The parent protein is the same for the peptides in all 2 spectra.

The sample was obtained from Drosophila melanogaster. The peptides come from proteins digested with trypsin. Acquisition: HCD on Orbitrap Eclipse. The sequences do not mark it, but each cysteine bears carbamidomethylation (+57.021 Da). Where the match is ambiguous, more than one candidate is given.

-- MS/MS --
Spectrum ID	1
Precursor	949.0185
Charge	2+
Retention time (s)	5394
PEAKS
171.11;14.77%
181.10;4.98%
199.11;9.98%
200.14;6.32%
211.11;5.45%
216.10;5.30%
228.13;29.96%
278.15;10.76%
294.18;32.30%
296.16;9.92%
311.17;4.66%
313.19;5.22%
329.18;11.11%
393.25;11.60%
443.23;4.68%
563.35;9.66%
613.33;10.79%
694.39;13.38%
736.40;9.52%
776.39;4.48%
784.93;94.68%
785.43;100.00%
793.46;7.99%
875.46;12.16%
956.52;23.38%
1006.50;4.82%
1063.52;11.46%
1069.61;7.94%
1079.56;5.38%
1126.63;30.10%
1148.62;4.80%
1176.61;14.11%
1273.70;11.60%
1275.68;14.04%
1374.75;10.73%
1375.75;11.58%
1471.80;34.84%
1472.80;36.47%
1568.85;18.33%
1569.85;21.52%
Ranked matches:
1. LNTPPTFGIYVMGLVFK 0.99
Interpreted peaks:
- 294.18: y2
- 393.25: y3
- 563.35: y5
- 694.39: y6
- 793.46: y7
- 956.52: y8
- 1069.61: y9
- 1126.63: y10
- 1273.70: y11
- 1374.75: y12
- 1471.80: y13
- 736.40: y13^2+
- 1568.85: y14
- 784.93: y14^2+
- 228.13: b2
- 329.18: b3
- 211.11: b2-NH3
- 311.17: b3-H2O
- 200.14: a2
- 171.11: int. GI
- 181.10: int. TP-H2O
- 199.11: int. TP
- 216.10: int. NT
- 278.15: int. TPP-H2O
- 296.16: int. TPP
- 443.23: int. PPTF
- 613.33: int. PPTFGI
- 785.43: y14^2+ iso1
- 1375.75: y12 iso1
- 1472.80: y13 iso1
- 1569.85: y14 iso1

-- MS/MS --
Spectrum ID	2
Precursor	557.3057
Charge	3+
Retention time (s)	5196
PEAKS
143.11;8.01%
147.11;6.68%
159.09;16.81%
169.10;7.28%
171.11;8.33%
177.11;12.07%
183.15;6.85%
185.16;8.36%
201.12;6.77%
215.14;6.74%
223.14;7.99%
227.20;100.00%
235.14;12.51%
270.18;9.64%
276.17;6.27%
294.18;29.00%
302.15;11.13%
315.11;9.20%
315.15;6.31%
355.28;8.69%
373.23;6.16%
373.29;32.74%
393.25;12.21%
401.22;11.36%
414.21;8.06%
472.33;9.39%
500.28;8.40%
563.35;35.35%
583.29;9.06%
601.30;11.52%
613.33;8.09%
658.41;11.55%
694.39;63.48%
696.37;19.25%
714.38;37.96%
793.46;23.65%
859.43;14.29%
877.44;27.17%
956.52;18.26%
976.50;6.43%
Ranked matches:
1. TPPTFGIYVMGLVFK 0.99
Interpreted peaks:
- 147.11: y1
- 294.18: y2
- 393.25: y3
- 563.35: y5
- 694.39: y6
- 793.46: y7
- 956.52: y8
- 601.30: b6
- 714.38: b7
- 877.44: b8
- 976.50: b9
- 276.17: y2-H2O
- 583.29: b6-H2O
- 696.37: b7-H2O
- 859.43: b8-H2O
- 171.11: a2
- 270.18: int. GLV
- 302.15: int. MGL
- 401.22: int. VMGL
- 613.33: int. PPTFGI

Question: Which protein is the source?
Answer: Phosphoserine aminotransferase (Psat, Q9VAN0).

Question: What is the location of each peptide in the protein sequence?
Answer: LNTPPTFGIYVMGLVFK (234-250), TPPTFGIYVMGLVFK (236-250).

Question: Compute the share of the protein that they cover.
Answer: 5%, that is 17 of 364 residues.